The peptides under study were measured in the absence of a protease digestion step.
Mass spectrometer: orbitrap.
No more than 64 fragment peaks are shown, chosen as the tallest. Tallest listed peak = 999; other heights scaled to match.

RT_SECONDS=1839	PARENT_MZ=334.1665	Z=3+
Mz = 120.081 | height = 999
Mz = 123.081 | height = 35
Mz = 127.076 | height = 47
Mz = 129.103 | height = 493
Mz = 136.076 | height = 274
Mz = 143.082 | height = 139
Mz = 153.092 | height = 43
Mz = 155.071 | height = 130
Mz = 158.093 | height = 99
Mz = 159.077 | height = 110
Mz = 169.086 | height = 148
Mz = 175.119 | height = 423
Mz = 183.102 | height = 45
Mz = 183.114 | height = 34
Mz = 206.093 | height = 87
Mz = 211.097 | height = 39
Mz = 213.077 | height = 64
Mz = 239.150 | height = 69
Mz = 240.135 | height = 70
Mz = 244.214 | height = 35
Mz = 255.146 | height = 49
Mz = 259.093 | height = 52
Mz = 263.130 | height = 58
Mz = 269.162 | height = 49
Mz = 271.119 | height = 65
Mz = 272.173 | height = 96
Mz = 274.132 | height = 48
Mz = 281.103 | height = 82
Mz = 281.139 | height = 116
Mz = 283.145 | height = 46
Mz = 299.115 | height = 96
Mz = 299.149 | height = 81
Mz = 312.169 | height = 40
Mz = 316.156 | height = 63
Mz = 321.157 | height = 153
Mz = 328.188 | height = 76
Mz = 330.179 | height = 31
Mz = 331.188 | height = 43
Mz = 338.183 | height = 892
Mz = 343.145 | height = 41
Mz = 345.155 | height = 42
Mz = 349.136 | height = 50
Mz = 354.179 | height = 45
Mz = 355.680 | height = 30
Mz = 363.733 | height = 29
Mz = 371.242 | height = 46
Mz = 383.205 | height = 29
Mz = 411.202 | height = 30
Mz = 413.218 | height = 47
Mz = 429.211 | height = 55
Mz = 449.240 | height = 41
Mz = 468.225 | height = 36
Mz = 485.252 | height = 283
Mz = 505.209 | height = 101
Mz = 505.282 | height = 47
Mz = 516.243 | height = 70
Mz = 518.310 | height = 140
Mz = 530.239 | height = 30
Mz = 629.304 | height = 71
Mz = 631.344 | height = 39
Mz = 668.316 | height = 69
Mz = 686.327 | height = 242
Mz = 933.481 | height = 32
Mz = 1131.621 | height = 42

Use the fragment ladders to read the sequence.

The precursor appears at m/z 334.1665 with charge 3+; its neutral mass is 999.478 Da.

y ladder, read from the C-terminal end, beginning with water plus a proton (19.018):
y1 175.119: +156.101 = R
y2 338.183: +163.064 = Y
y3 485.252: +147.069 = F
y5 629.304: +144.052 = tentatively G + S, order unknown
y6 686.327: +57.023 = G
Delta mass, final y ion to intact peptide (MH+): 314.16 = tentatively K + W, order unknown

Reading the b ions from the N-terminus, with a proton (1.007) as the start:
b? 429.211: +428.204 = a gap, left open
b? 516.243: +87.032 = S
Remainder from the last b ion to MH+ minus water: 466.23 = a gap, left open

Given the precursor mass, the b ion at 429.211 and the y ion at 629.304 break bonds that are 57.02 apart: G

Putting the steps together: <gap 314.16>GGSFYR. This is not a full sequence.

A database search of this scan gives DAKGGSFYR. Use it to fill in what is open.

The gap of 314.16 is DAK, calculated 314.159.
Calculated mass 999.477 Da; observed 999.478 Da.

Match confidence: 99%
Labelled peaks: 175.12 -> y1, 338.18 -> y2, 485.25 -> y3, 629.30 -> y5, 686.33 -> y6, 429.21 -> b5, 516.24 -> b6, 158.09 -> y1-NH3, 321.16 -> y2-NH3, 468.23 -> y3-NH3, 668.32 -> y6-H2O, 354.18 -> b4-H2O, 411.20 -> b5-H2O, 159.08 -> a2, 330.18 -> int. KGGS, 120.08 -> imm. F, 136.08 -> imm. Y